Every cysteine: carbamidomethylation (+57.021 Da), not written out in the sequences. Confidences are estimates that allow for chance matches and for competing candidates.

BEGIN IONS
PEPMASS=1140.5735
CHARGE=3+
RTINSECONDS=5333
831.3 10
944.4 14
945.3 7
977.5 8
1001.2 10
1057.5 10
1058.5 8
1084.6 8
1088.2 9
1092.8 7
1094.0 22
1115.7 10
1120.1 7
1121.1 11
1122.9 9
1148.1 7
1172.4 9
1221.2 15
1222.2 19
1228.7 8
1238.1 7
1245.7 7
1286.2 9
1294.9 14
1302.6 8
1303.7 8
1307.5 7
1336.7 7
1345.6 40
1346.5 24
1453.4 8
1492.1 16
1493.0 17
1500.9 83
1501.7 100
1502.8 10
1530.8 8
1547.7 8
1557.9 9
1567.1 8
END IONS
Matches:
1) MTGQPTITFPISHSM(ox)LDEDGTSLNSSILAALR: 90%
Modifications: oxidation on M15
Elemental formula: C146H239N39O51S2
Calculated mass: 3418.6749 Da
Precursor error: +7.0 ppm
Cleavages seen: 9 of 31
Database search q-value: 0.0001
Precursor neutral mass: 3418.699 Da
Marked peaks:
ion	m/z
y_16++	831.3
y_9	944.4
y_9 13C	945.3
b_9	977.5
y_10	1057.5
y_10 13C	1058.5
b_20++	1088.2
y_23++	1222.2
y_12	1245.7
y_13	1302.6
y_27++	1453.4
y_28++	1501.7
b_30++	1567.1

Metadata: Proteolysis was carried out with trypsin. Fragmentation mode: CID. MS2 resolution: low (0.5 m/z tolerance).